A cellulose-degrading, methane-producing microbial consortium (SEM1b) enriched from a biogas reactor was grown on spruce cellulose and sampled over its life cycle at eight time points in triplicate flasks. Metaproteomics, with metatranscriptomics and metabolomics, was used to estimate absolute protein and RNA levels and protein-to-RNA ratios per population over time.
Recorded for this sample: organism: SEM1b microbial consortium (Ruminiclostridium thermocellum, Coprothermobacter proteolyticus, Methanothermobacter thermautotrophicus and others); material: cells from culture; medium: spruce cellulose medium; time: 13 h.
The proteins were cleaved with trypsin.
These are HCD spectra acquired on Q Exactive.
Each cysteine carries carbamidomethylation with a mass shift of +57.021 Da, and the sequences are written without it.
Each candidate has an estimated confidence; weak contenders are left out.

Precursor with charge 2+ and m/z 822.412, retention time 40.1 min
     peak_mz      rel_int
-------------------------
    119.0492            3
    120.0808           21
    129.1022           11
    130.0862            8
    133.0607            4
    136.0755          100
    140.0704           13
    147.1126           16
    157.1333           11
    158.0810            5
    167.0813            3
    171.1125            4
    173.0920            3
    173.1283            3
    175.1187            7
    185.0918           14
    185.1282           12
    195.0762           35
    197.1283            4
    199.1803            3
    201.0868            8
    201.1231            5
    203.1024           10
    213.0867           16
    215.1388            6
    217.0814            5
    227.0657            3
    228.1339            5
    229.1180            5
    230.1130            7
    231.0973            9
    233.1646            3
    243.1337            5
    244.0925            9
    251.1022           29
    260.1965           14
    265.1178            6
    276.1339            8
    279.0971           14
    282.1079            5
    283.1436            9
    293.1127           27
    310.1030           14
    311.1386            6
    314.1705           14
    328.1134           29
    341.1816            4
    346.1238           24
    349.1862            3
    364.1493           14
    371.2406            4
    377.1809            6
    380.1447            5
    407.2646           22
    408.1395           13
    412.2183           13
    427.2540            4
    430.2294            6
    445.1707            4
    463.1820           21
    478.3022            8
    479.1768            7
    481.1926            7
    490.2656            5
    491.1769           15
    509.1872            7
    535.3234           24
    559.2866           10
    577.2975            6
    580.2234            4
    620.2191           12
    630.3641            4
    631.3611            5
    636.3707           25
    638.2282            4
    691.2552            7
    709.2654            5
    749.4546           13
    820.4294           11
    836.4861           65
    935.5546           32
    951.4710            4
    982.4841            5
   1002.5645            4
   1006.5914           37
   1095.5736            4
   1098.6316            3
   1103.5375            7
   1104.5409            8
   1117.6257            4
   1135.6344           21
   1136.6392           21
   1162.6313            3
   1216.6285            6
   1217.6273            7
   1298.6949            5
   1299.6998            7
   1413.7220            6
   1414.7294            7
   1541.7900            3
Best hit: ETDYEAVSLTGAFLK (99%)
Modified residues: none
Calculated monoisotopic mass: 1642.8090 Da
Explained intensity: 69%
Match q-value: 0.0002
Source protein: Succinyl-diaminopimelate desuccinylase (COPRO5265_1515, B5Y693)
Location: 232-246
Taxon: Coprothermobacter proteolyticus
Neutral mass: 1642.809 Da
Peak annotations: 136.08 = imm. Y, 836.49 = y(8), 1006.59 = y(10), 935.55 = y(9), 251.10 = internal DY-CO, 328.11 = b(3)-H2O, 293.11 = internal YE, 636.37 = y(6), 346.12 = b(3), 535.32 = y(5), 407.26 = y(3), 1136.64 = y(11) M+1, 1135.63 = y(11), 120.08 = imm. F, 147.11 = y(1), 213.09 = b(2)-H2O, 491.18 = b(4)-H2O, 279.10 = internal DY, 260.20 = y(2), 364.15 = internal YEA, 408.14 = internal DYE, 749.45 = y(7), 620.22 = b(5)-H2O, 129.10 = y(1)-H2O, 203.10 = a(2), 231.10 = b(2), 201.09 = internal EA, 478.30 = y(4), 276.13 = internal GAF, 130.09 = y(1)-NH3, 509.19 = b(4), 479.18 = internal DYEA, 481.19 = a(4), 691.26 = b(6)-H2O, 230.11 = internal TGA, 1299.70 = y(12) M+1, 1414.73 = y(13) M+1, 215.14 = internal LT, 377.18 = internal TGAF, 1413.72 = y(13), 265.12 = internal YE-CO, 380.14 = internal TDY, 709.27 = b(6), 201.12 = internal SL, 1298.69 = y(12), 217.08 = internal TD, 638.23 = b(5), 197.13 = internal LT-H2O, 171.11 = internal AV, 1117.63 = y(11)-H2O, 173.13 = internal SL-CO, 173.09 = internal EA-CO